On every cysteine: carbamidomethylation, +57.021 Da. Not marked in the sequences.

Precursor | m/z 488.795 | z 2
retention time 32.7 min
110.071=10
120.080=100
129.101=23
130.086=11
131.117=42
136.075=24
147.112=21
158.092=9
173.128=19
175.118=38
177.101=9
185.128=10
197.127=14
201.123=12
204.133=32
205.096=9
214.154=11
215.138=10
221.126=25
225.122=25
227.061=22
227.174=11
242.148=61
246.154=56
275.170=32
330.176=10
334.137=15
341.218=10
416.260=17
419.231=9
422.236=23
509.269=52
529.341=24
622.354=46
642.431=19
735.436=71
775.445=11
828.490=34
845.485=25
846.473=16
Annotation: 147.112 (y1+ +K) | 204.133 (y2+ +G) | 275.170 (y3+ +A) | 422.236 (y4+ +F) | 509.269 (y5+ +S) | 622.354 (y6+ +L) | 735.436 (y7+ +I) | 242.148 (b2+ +IQ) | 129.101 (y1-H2O+) | 130.086 (y1-NH3+) | 845.485 (y8-H2O+) | 846.473 (y8-NH3+) | 225.122 (b2-NH3+) | 214.154 (a2+) | 173.128 (internal-LS-CO) | 201.123 (internal-LS) | 227.174 (internal-IL) | 120.080 (imm(F))
Call: IQILSFAGK
Match confidence: high
Other possibilities: GIAVHPRAR - very low
Another sequence also explains some of the peaks.
PTMs: none | Theoretical neutral mass: 975.5753 Da | Intensity explained: 58% | Cleavages seen: 7 of 8 | Order taken from the database: I1-Q2

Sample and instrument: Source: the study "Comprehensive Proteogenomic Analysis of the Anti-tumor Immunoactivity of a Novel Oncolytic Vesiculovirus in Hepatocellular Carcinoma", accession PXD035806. Species of origin: Mus musculus. Experimental condition: extract: FFPE tissue, SDS lysis, FASP trypsin digestion. Proteins were cut into peptides with trypsin. MS/MS acquired on Orbitrap Exploris 480.